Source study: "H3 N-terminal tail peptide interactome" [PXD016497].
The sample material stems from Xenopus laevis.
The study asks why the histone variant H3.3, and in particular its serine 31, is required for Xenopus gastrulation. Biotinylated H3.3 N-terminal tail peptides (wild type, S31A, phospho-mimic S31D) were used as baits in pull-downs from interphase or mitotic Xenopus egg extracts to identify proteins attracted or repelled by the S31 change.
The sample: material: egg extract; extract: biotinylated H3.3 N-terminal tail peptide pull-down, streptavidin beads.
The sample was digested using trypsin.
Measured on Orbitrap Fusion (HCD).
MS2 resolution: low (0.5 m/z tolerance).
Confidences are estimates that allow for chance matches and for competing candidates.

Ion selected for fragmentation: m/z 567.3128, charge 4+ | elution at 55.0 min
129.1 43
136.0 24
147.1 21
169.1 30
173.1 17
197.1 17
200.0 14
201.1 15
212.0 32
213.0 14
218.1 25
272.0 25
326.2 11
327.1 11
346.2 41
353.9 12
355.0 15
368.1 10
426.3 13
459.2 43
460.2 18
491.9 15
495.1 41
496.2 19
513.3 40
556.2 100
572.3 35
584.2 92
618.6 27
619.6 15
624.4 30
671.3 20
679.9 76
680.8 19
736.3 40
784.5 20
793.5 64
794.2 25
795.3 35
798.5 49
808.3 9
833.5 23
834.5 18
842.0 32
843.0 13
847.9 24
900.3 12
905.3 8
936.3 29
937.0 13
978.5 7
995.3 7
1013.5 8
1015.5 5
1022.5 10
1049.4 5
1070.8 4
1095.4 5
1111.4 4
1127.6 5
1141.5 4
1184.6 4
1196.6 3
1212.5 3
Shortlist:
  RDPGSAPNLGDRVPYVIIGAAK, 0.99
Formula: C100H164N30O30; Error: -0.4 ppm; Matched intensity: 54%; Bond coverage: 13 of 21; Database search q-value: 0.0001; Order taken from the database: R1-D2, P3-S5, G10-R12, V13-Y15, G19-A20
Peak identities: 129.1 a(1) or y(1)-H2O | 136.0 immonium Y | 147.1 y(1) | 200.0 y(2)-H2O | 201.1 y(2)-NH3 | 218.1 y(2) | 272.0 b(2) | 346.2 y(4) | 459.2 y(5) | 513.3 b(5) | 572.3 y(6) | 584.2 b(6) | 618.6 b(12) 2+ | 679.9 y(13) 2+ | 736.3 y(14) 2+ | 784.5 y(15)-H2O 2+ | 793.5 y(15) 2+ | 795.3 b(8) | 798.5 b(15) 2+ | 842.0 y(16) 2+ | 847.9 b(16) 2+ | 1013.5 y(10)-NH3